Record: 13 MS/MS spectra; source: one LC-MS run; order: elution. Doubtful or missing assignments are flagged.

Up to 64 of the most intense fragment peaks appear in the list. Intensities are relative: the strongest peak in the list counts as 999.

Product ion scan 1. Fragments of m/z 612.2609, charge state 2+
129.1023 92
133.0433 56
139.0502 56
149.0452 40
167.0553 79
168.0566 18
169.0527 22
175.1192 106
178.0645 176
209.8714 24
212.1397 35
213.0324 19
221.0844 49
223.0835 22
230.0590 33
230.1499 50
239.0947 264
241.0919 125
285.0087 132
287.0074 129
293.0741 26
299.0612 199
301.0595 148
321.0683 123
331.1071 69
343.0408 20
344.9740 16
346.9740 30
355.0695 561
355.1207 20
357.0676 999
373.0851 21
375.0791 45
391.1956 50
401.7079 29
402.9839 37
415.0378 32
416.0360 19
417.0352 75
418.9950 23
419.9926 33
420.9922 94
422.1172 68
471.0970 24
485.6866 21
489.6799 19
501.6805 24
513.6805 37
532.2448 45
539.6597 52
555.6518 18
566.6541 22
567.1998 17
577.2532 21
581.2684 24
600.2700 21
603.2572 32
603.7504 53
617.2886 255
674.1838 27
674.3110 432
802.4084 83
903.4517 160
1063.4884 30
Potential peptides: {"C[Carbamidomethyl]C[Carbamidomethyl]TKPE[Carbamidomethyl]SER": "fair"}
Neutral mass: 1222.507 Da
Peak identities:
y5 674.3110
y7 903.4517
b2 321.0683
y1 175.1192
y6 802.4084
b3 422.1172
a1 133.0433
precursor-NH3++ 603.7504
y3 391.1956
y8++ 532.2448
precursor-H2O++ 603.2572
y8 1063.4884
y6++ 401.7079
a2 293.0741
y4 577.2532

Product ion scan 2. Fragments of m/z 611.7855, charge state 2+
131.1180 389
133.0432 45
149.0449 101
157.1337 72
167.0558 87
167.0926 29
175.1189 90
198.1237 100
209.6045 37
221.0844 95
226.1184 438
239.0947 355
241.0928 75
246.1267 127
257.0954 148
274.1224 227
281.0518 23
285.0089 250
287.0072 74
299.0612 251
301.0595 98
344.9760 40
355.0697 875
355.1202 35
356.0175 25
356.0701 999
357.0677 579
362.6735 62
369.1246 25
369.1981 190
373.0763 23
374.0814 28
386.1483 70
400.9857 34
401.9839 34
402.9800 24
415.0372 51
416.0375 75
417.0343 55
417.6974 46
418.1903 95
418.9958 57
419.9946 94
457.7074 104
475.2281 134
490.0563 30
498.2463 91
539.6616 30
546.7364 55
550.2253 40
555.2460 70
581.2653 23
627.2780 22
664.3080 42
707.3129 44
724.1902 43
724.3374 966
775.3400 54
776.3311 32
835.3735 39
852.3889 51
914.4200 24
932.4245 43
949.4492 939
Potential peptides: {"IC[Carbamidomethyl]PQPEEH[Carbamidomethyl]R": "fair"}
Neutral mass: 1221.556 Da
Peak identities:
y5 724.3374
y7 949.4492
b2 274.1224
y2 369.1981
y7++ 475.2281
a2 246.1267
y6-NH3++ 418.1903
y3 498.2463
y1 175.1189
y8++ 555.2460
C[Carbamidomethyl]PQ internal 386.1483
y5++ 362.6735
y8-NH3++ 546.7364
PQPEEH[Carbamidomethyl] internal 775.3400
y6 852.3889
y6-H2O++ 417.6974
immonium C(cam) 133.0432
b6-H2O 707.3129
y7-NH3 932.4245
PEEH[Carbamidomethyl] internal 550.2253
y6-NH3 835.3735
y4 627.2780

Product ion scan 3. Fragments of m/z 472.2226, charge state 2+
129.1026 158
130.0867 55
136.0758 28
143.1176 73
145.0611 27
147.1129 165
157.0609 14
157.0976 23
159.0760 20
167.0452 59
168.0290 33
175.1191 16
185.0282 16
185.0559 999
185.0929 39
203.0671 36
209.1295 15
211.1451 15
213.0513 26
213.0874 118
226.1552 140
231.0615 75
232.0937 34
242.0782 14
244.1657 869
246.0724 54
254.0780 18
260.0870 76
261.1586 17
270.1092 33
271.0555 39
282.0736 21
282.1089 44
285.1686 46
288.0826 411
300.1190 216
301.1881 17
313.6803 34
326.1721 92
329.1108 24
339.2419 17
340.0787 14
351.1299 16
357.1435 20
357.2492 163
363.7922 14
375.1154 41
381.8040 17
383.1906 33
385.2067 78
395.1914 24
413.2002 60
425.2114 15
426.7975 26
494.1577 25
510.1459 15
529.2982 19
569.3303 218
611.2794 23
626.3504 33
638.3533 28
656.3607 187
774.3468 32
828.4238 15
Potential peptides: {"DD[Carbamidomethyl]SPDLPK": "tentative", "[Carbamidomethyl]-DDSPDLPK": "speculative", "D[Carbamidomethyl]DSPDLPK": "speculative"}
The doubt is over which residue is modified.
Neutral mass: 942.431 Da
Peak identities for the first candidate:
y2 244.1657
b2 288.0826
y5 569.3303
SPD internal 300.1190
y6 656.3607
y1 147.1129
y3 357.2492
y1-H2O 129.1026
y2-H2O 226.1552
PD internal 213.0874
PDL internal 326.1721
a2 260.0870
SPDL internal 413.2002
y1-NH3 130.0867
y5++ 285.1686
SPD-H2O internal 282.1089
b3 375.1154
SP internal 185.0929
y6-H2O 638.3533
SP-CO internal 157.0976
D[Carbamidomethyl]SP internal 357.1435
y3-H2O 339.2419
LP internal 211.1451

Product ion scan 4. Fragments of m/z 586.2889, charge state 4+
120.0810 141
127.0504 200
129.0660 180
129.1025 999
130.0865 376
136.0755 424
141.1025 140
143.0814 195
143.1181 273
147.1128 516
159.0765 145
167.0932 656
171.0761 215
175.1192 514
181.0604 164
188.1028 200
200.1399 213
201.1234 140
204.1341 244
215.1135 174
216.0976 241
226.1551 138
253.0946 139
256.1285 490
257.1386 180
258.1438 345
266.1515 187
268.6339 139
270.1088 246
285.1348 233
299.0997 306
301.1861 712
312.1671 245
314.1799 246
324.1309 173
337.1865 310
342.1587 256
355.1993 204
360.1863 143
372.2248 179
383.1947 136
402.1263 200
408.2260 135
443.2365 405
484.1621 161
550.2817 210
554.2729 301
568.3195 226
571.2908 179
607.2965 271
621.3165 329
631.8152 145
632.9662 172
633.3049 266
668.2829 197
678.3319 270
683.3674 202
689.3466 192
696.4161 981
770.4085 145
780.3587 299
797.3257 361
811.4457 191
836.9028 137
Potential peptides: {"[Carbamidomethyl]-HFPPAAATDTAADAHDPARPGAK": "speculative", "HFPPAAATDTAADAH[Carbamidomethyl]DPARPGAK": "speculative", "HFPPAAATDTAAD[Carbamidomethyl]AHDPARPGAK": "speculative", "HFPPAAATD[Carbamidomethyl]TAADAHDPARPGAK": "speculative"}
The doubt is over which residue is modified.
Neutral mass: 2341.126 Da
Peak identities for the first candidate:
y1-H2O 129.1025
y7 696.4161
a1 167.0932
y1 147.1128
y1-NH3 130.0865
y3-NH3 258.1438
PPAA internal 337.1865
b5 607.2965
b6 678.3319
b2 342.1587
y2-H2O 200.1399
y4-NH3 355.1993
y14++ 689.3466
y8 811.4457
PPA internal 266.1515
y4 372.2248
DAH internal 324.1309
immonium F 120.0810
y2-NH3 201.1234
b4++ 268.6339
PPAAA internal 408.2260

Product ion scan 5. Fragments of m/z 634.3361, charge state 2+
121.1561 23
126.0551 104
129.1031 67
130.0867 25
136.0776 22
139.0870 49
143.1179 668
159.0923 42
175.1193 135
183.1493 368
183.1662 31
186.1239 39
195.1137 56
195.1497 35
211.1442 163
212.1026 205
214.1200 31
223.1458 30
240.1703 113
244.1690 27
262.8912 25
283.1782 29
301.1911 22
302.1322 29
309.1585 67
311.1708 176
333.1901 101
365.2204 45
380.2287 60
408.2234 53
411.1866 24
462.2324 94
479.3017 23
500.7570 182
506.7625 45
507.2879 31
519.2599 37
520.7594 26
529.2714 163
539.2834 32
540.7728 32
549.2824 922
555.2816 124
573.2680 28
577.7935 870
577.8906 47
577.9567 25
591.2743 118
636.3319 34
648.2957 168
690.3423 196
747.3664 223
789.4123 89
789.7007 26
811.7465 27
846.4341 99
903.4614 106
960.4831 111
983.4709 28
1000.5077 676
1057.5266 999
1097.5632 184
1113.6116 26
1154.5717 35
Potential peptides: {"[Carbamidomethyl]-LPPNVVEESAR": "fair"}
Neutral mass: 1266.658 Da
Peak identities:
y10++ 549.2824
y9 1000.5077
a1 143.1179
PN internal 212.1026
y6 690.3423
y10 1097.5632
y9++ 500.7570
PNV internal 311.1708
y1 175.1193
y5 591.2743
a2 240.1703
y8 903.4614
y3 333.1901
y4 462.2324
y7 789.4123
PPN internal 309.1585
PP internal 195.1137
PPNV internal 408.2234
b3 365.2204
NV-CO internal 186.1239
PPNVVE internal 636.3319
PNVVE internal 539.2834
y10-NH3++ 540.7728
NV internal 214.1200
y5-H2O 573.2680

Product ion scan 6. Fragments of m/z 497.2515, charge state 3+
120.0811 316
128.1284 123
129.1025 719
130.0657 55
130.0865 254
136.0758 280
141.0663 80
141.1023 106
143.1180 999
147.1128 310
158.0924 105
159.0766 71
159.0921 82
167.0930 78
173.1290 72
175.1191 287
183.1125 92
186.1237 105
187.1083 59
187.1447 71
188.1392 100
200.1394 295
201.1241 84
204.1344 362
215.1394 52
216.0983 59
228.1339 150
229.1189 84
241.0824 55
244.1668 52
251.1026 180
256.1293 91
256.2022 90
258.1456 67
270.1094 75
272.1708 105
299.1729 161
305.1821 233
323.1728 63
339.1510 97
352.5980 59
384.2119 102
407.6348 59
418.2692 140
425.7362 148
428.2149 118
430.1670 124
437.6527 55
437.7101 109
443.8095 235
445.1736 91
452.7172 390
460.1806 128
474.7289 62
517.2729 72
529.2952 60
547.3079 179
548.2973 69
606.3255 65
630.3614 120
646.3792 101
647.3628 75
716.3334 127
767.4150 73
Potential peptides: {"[Carbamidomethyl]-IQEEGTEVELTGK": "fair"}
Neutral mass: 1488.733 Da
Peak identities:
a1 143.1180
y1-H2O 129.1025
y2 204.1344
y1 147.1128
y1-NH3 130.0865
y3 305.1821
y5 547.3079
b2 299.1729
y4 418.2692
b3 428.2149
y2-H2O 186.1237
y6 646.3792
y4-NH3++ 201.1241
y5-H2O 529.2952
y2-NH3 187.1083

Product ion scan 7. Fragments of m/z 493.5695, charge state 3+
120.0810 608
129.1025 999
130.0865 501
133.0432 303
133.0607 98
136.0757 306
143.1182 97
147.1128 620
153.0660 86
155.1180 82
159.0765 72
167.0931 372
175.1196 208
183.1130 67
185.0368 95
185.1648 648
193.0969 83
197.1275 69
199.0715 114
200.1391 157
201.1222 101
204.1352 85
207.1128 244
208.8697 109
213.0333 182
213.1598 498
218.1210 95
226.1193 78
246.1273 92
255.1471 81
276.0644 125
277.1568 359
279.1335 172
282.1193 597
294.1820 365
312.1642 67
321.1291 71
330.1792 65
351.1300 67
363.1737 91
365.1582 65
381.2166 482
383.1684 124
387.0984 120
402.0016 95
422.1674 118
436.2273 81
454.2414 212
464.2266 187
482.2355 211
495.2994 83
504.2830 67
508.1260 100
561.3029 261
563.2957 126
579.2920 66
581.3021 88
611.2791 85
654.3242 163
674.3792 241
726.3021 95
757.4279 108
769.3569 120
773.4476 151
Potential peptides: {"[Carbamidomethyl]-VSHTVEDC[Carbamidomethyl]LSFK": "tentative", "VSH[Carbamidomethyl]TVEDC[Carbamidomethyl]LSFK": "speculative"}
The doubt is over which residue is modified.
Neutral mass: 1477.687 Da
Peak identities for the first candidate:
a1 129.1025
y1 147.1128
immonium F 120.0810
y1-NH3 130.0865
y3 381.2166
y2 294.1820
y2-NH3 277.1568
immonium C(cam) 133.0432
a4 454.2414
b4 482.2355
b4-H2O 464.2266
y5 654.3242
b5-H2O 563.2957
y6 769.3569
b3-H2O 363.1737
b5 581.3021
b2-H2O 226.1193

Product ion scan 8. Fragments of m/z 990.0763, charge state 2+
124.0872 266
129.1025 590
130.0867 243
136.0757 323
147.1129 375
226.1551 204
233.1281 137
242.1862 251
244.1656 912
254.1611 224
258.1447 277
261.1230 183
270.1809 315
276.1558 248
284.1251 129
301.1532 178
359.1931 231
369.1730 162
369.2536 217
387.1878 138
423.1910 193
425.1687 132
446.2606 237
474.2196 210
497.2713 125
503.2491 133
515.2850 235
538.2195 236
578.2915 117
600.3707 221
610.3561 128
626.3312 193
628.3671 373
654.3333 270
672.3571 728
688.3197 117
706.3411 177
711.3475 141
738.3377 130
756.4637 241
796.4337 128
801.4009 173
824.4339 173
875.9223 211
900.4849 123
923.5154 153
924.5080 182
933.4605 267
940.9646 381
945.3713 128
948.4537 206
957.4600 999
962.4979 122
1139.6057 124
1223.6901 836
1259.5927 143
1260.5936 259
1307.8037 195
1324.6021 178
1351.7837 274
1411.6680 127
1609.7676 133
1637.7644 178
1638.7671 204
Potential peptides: {"KD[Carbamidomethyl]TIIKPLLVEPEGLEK": "fair"}
Neutral mass: 1978.138 Da
Peak identities:
y11 1223.6901
y6 672.3571
y1-H2O 129.1025
y1 147.1129
b5 628.3671
y2-H2O 258.1447
y12 1351.7837
y2 276.1558
y1-NH3 130.0867
b6 756.4637
y4 446.2606
b4 515.2850
a5 600.3707
b11 1307.8037
b2 301.1532
y7 801.4009
D[Carbamidomethyl]TI internal 387.1878
b2-NH3 284.1251
b5-H2O 610.3561
b4-H2O 497.2713

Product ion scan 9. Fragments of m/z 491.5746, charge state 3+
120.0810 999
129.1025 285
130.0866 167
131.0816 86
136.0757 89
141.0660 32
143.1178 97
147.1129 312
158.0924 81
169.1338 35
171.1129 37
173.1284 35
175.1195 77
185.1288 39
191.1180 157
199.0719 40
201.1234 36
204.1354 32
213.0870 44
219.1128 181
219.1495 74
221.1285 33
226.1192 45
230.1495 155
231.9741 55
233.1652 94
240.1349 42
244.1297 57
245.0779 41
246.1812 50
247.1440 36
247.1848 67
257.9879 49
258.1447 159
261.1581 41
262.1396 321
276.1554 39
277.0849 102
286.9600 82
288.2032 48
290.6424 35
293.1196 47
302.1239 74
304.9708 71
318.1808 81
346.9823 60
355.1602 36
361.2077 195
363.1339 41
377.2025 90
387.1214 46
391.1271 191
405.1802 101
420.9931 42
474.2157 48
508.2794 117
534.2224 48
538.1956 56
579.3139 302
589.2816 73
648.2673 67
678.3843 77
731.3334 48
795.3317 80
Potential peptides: {"[Carbamidomethyl]-TVM[Oxidation]ENFVAFVDK": "fair"}
Neutral mass: 1471.702 Da
Peak identities:
immonium F 120.0810
y2 262.1396
y1 147.1129
y5 579.3139
y1-H2O 129.1025
y3 361.2077
M[Oxidation]EN internal 391.1271
AF internal 219.1128
y1-NH3 130.0866
b2 258.1447
AF-CO internal 191.1180
a2 230.1495
y4 508.2794
M[Oxidation]E internal 277.0849
b3 405.1802
VA-CO internal 143.1178
a1 131.0816
FVA internal 318.1808
b6 795.3317
y6 678.3843
FV-CO internal 219.1495
b5 648.2673
y2-H2O 244.1297
M[Oxidation]ENF internal 538.1956
b4 534.2224
b6-CH4SO 731.3334
b2-H2O 240.1349
VA internal 171.1129
FV internal 247.1440

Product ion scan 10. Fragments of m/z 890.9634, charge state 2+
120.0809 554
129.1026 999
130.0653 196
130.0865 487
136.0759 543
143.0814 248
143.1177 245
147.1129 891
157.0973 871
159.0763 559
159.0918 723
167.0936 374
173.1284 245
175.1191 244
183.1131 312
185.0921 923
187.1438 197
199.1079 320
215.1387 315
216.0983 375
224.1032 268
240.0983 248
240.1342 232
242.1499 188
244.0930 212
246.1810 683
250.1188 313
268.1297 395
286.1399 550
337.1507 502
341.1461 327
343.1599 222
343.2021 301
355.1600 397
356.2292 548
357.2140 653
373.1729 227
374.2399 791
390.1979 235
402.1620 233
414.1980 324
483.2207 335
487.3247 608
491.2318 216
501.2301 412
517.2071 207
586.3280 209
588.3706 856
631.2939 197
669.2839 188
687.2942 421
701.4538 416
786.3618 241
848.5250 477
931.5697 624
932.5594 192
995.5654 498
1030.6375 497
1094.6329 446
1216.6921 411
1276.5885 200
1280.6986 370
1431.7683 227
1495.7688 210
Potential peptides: {"SPTSQE[Carbamidomethyl]VM[Oxidation]FLTIQVK": "good"}
Theoretical neutral mass: 1779.9077 Da
Matched intensity: 65%
Protein: Alpha-2-macroglobulin (A2M, Q7SIH1)
Neutral mass: 1779.912 Da
Peak identities:
y1-H2O 129.1026
b2 185.0921
y1 147.1129
a2 157.0973
y5 588.3706
y3 374.2399
y2 246.1810
y3-NH3 357.2140
y4 487.3247
immonium F 120.0809
b3 286.1399
y3-H2O 356.2292
y8 995.5654
y1-NH3 130.0865
y7 848.5250
y9 1094.6329
b6 687.2942
y6 701.4538
b5 501.2301
y10-CH4SO 1216.6921
b4-H2O 355.1600
b3-H2O 268.1297
SQ internal 216.0983
y10 1280.6986
b5-H2O 483.2207
QE[Carbamidomethyl]V internal 414.1980
PT internal 199.1079
LT internal 215.1387
b7 786.3618
SQE[Carbamidomethyl] internal 402.1620
b4 373.1729
b11-H2O 1276.5885
LT-CO internal 187.1438
IQ internal 242.1499
b6-H2O 669.2839

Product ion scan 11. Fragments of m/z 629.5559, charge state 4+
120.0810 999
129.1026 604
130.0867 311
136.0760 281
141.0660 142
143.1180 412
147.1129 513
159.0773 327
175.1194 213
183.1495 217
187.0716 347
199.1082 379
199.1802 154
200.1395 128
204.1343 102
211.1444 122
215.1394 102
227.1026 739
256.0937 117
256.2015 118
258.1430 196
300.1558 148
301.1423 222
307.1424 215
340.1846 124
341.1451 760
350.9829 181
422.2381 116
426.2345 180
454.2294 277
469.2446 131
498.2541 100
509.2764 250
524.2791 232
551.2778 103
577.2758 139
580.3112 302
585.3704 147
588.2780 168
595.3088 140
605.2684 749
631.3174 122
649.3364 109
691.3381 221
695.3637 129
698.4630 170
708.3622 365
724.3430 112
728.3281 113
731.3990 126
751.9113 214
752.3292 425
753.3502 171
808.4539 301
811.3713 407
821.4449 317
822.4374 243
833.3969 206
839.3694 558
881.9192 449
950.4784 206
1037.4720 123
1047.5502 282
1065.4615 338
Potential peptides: {"DAIPENLPPLTADFAED[Carbamidomethyl]KDVC[Carbamidomethyl]K": "speculative", "DAIPENLPPLTAD[Carbamidomethyl]FAEDKDVC[Carbamidomethyl]K": "speculative", "DAIPENLPPLTADFAE[Carbamidomethyl]DKDVC[Carbamidomethyl]K": "speculative"}
The doubt is over which residue is modified.
Neutral mass: 2514.194 Da
Peak identities for the first candidate:
immonium F 120.0810
PEN internal 341.1451
y1-H2O 129.1026
y1 147.1129
y15++ 881.9192
b2 187.0716
a2 159.0773
y1-NH3 130.0867
IPEN internal 454.2294
y2 307.1424
y14++ 833.3969
y15+++ 588.2780
b3 300.1558
PPLTAD internal 595.3088
IPE internal 340.1846
y5-H2O 631.3174
NLPP internal 422.2381
y12++ 728.3281
y5 649.3364
PLTAD internal 498.2541

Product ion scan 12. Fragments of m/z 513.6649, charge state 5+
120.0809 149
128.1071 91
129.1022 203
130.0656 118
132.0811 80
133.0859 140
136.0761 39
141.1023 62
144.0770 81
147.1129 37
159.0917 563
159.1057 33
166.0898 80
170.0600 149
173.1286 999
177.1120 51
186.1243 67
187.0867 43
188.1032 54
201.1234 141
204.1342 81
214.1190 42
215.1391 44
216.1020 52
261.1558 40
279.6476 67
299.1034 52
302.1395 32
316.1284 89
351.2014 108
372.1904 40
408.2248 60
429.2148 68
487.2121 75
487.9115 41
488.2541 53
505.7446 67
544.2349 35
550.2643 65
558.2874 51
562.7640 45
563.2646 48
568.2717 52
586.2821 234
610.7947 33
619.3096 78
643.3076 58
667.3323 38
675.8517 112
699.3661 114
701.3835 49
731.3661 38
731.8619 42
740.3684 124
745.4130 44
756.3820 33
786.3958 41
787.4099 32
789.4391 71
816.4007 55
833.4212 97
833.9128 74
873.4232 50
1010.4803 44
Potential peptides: {"TVGGKEDVIWELLNH[Carbamidomethyl]AQEHFGK": "tentative", "TVGGKEDVIWELLNHAQE[Carbamidomethyl]HFGK": "speculative", "TVGGKEDVIWELLNHAQEH[Carbamidomethyl]FGK": "speculative"}
The doubt is over which residue is modified.
Neutral mass: 2563.288 Da
Peak identities for the first candidate:
a2 173.1286
immonium W 159.0917
y1-H2O 129.1022
immonium F 120.0809
b2 201.1234
y12++ 740.3684
y11++ 675.8517
y3 351.2014
y13++ 833.4212
WE internal 316.1284
y2 204.1342
y10++ 619.3096
IWE internal 429.2148
y8++ 505.7446
y2-H2O 186.1243
y7 816.4007
y4 488.2541
y9++ M+1 563.2646
y9++ 562.7640
y8 1010.4803
VGG internal 214.1190
y12-NH3++ 731.8619
b8 786.3958
GGKE internal 372.1904
y11-NH3++ 667.3323
y12-H2O++ 731.3661
y1 147.1129
y10-NH3++ 610.7947

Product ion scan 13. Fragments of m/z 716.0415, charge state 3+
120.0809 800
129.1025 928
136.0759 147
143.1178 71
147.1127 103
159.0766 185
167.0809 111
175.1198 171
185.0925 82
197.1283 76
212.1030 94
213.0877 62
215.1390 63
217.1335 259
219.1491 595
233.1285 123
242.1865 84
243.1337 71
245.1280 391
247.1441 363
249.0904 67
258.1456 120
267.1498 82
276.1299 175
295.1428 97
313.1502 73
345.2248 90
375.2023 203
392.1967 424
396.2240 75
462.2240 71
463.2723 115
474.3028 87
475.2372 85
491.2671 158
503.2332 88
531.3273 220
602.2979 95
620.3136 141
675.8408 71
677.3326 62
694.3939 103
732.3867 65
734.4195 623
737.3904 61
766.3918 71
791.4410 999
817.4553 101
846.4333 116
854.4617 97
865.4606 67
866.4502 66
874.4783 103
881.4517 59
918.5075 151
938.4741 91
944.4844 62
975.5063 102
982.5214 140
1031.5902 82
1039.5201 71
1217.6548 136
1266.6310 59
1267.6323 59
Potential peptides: unassigned
Neutral mass: 2145.103 Da

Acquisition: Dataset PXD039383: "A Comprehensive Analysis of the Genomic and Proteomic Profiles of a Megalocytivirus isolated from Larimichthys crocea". The sample derives from Megalocytivirus sp. Sample conditions: strain: FD201807; material: supernatant of virus-infected cells; genome: OQ475017. The sample was digested using trypsin. The instrument was Q Exactive HF, and the fragmentation method was HCD.